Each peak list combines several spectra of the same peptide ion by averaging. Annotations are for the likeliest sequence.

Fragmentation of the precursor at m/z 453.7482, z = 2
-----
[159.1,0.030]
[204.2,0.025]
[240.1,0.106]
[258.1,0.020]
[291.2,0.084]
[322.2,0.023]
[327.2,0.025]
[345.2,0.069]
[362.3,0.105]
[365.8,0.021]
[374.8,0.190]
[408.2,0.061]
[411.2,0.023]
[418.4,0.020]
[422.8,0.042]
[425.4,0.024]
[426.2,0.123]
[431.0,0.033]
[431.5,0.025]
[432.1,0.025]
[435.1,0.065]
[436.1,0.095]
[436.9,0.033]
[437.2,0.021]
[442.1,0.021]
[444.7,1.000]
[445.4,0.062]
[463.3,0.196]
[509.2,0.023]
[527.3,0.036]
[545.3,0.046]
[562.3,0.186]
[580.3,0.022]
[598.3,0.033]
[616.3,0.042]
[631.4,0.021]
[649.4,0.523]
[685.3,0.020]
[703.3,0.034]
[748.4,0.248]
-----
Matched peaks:
- 159.1: b2
- 204.2: y2
- 240.1: b3-H2O
- 258.1: b3
- 291.2: y3
- 327.2: b4-H2O
- 362.3: y4
- 374.8: y8^2
- 425.4: y9^2
- 426.2: b5-H2O
- 444.7: precursor-H2O^2
- 463.3: y5
- 527.3: b6-H2O
- 562.3: y6
- 598.3: b7-H2O
- 616.3: b7
- 631.4: y7-H2O
- 649.4: y7
- 685.3: b8-H2O
- 703.3: b8
- 748.4: y8
Top candidate: GTVSVTASGK
How sure: high
Modifications: none | Formula: C37H67N11O15 | Share of listed intensity explained: 81% | Protein: Plasminogen (Plg, Q01177) | Position in protein: 285-294 | Residues whose order the peaks leave open: G9-K10

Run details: The sample comes from Rattus norvegicus. Fragmented by CID. The fragment scans are low resolution (about ±0.5 m/z).